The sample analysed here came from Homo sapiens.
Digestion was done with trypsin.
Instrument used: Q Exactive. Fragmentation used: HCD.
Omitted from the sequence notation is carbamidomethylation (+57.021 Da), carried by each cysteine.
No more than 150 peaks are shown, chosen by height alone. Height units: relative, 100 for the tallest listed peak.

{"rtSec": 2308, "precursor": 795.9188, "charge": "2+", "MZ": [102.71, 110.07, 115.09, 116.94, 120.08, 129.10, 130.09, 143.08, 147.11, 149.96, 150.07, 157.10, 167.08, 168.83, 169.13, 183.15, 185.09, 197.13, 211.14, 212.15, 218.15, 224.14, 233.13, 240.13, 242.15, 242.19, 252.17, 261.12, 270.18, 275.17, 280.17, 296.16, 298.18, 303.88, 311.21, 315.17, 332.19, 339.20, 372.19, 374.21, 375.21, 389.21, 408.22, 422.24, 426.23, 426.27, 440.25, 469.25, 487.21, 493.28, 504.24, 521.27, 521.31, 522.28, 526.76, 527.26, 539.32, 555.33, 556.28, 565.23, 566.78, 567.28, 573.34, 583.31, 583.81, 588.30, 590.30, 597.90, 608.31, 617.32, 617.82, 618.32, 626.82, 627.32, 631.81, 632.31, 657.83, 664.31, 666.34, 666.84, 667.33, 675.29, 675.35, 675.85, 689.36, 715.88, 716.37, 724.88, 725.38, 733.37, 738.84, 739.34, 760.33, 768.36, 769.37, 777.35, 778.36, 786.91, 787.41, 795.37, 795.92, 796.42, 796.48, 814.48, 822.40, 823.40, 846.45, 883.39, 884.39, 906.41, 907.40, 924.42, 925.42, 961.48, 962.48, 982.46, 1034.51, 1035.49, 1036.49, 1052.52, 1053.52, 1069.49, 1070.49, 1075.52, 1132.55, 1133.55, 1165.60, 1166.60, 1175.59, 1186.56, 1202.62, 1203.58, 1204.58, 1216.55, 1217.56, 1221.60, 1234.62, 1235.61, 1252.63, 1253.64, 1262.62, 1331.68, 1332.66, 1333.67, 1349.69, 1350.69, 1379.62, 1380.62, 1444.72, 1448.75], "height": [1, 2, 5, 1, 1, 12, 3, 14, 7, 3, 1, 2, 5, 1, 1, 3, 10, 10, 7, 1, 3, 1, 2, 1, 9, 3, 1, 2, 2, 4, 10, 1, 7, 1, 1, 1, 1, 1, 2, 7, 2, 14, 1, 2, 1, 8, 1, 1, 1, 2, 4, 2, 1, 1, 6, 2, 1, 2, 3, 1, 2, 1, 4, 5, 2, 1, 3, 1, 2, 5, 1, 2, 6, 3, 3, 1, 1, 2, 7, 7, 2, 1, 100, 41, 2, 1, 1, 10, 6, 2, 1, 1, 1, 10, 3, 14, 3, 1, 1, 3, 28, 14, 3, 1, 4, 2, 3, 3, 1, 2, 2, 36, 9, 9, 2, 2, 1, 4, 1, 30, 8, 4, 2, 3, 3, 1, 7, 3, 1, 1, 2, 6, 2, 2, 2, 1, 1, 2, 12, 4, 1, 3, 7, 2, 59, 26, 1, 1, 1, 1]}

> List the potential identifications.
AAVPSIKFCLDNGAK
Conf.: firm, 99%

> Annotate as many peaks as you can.
147.11 [y1], 218.15 [y2], 275.17 [y3], 389.21 [y4], 504.24 [y5], 617.32 [y6], 777.35 [y7], 924.42 [y8], 1052.52 [y9], 526.76 [y9^2], 1165.60 [y10], 583.31 [y10^2], 1252.63 [y11], 626.82 [y11^2], 1349.69 [y12], 675.35 [y12^2], 1448.75 [y13], 724.88 [y13^2], 143.08 [b2], 242.15 [b3], 339.20 [b4], 426.23 [b5], 539.32 [b6], 814.48 [b8], 1202.62 [b11], 1444.72 [b14], 129.10 [y1-18], 130.09 [y1-17], 372.19 [y4-17], 487.21 [y5-17], 760.33 [y7-17], 906.41 [y8-18], 907.40 [y8-17], 1034.51 [y9-18], 1035.49 [y9-17], 1234.62 [y11-18], 1235.61 [y11-17], 617.82 [y11-18^2], 1331.68 [y12-18], 1332.66 [y12-17], 666.34 [y12-18^2], 666.84 [y12-17^2], 715.88 [y13-18^2], 716.37 [y13-17^2], 224.14 [b3-18], 408.22 [b5-18], 521.31 [b6-18], 115.09 [a2], 311.21 [a4], 786.91 [parent-18^2], 795.92 [parent^2], 157.10 [int. PS-28], 167.08 [int. PS-18], 169.13 [int. VP-28], 185.09 [int. PS], 197.13 [int. VP], 242.19 [int. IK], 280.17 [int. PSI-18], 298.18 [int. PSI], 426.27 [int. PSIK], 573.34 [int. PSIKF], 733.37 [int. PSIKFC], 120.08 [imm F], 527.26 [y9^2+i], 583.81 [y10^2+i], 618.32 [y11-18^2+i], 627.32 [y11^2+i], 667.33 [y12-17^2+i], 675.85 [y12^2+i], 725.38 [y13^2+i], 778.36 [y7+i], 787.41 [parent-18^2+i], 796.42 [parent^2+i], 925.42 [y8+i], 1036.49 [y9-17+i], 1053.52 [y9+i], 1166.60 [y10+i], 1253.64 [y11+i], 1333.67 [y12-17+i], 1350.69 [y12+i]